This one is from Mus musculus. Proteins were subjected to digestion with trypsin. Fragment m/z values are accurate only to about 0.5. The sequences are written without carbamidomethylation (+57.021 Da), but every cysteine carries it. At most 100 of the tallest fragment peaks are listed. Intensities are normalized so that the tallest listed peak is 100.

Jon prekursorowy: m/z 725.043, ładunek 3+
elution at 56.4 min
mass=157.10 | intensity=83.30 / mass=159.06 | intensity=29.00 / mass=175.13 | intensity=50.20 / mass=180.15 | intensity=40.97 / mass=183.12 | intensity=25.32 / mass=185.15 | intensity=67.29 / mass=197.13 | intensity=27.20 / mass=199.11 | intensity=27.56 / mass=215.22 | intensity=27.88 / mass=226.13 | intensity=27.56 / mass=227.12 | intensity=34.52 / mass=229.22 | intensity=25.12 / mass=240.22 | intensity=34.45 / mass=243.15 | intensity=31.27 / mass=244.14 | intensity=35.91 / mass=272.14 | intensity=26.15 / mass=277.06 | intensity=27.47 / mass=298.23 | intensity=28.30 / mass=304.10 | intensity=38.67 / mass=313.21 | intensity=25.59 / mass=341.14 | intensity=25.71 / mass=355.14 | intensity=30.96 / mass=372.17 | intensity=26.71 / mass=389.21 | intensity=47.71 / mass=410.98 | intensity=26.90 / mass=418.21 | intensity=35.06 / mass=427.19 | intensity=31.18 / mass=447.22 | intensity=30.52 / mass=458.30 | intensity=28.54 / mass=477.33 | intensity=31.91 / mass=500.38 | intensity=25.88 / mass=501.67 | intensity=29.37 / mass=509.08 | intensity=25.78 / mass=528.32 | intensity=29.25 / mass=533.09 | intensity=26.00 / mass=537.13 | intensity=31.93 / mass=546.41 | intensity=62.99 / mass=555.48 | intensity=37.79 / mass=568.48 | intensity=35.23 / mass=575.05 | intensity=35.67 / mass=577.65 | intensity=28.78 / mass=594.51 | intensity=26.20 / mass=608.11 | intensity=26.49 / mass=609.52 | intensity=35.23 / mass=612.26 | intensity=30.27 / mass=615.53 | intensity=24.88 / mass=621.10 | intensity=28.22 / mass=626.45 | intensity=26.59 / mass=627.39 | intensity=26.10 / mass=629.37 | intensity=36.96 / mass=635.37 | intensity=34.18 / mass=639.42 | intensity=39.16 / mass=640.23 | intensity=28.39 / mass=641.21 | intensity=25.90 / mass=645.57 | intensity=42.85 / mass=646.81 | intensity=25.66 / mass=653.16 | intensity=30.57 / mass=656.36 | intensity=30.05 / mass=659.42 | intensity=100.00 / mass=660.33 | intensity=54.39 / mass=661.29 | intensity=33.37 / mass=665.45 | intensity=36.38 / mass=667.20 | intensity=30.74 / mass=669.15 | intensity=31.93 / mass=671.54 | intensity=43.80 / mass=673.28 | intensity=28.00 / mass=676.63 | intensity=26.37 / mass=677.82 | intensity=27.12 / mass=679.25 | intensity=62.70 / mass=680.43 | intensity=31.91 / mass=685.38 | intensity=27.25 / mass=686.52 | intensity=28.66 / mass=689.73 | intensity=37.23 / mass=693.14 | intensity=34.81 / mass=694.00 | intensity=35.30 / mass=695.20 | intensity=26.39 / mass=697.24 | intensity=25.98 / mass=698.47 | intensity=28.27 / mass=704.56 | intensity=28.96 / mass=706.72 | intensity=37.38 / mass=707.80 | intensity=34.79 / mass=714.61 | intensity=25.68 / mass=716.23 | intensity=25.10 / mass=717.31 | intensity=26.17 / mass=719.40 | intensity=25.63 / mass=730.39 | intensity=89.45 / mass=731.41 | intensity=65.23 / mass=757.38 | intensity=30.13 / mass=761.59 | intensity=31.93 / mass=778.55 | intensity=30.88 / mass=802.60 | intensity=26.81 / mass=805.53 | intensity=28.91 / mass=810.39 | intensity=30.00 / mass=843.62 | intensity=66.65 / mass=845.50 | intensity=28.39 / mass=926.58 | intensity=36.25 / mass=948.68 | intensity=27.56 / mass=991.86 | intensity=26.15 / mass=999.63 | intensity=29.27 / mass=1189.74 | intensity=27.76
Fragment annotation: 157.10 [a2 or y1-H2O] | 175.13 [y1] | 185.15 [b2] | 298.23 [b3] | 304.10 [y2] | 418.21 [y3] | 427.19 [b4] | 546.41 [y4] | 555.48 [b5] | 659.42 [y5] | 660.33 [y5 iso1] | 689.73 [y11^2] | 719.40 [parent-H2O^3] | 730.39 [y6] | 805.53 [b14-H2O^2] | 810.39 [y13^2] | 843.62 [y7]
Candidate: ALLEQKIEEEM(ox)LALQNER (confidence 99%)
Modifications: oxidation on M11
Molecular formula: C92H157N25O33S
Calculated monoisotopic mass: 2172.1096 Da
Intensity explained: 25%
Bonds covered: 12 of 17
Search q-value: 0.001
From protein: Serine/threonine-protein kinase TAO1 (Taok1, Q5F2E8)
Taxon: Mus musculus
Measured neutral mass: 2172.107 Da
Residues the ladder does not order: A1-L2, K6-I7, E8-M11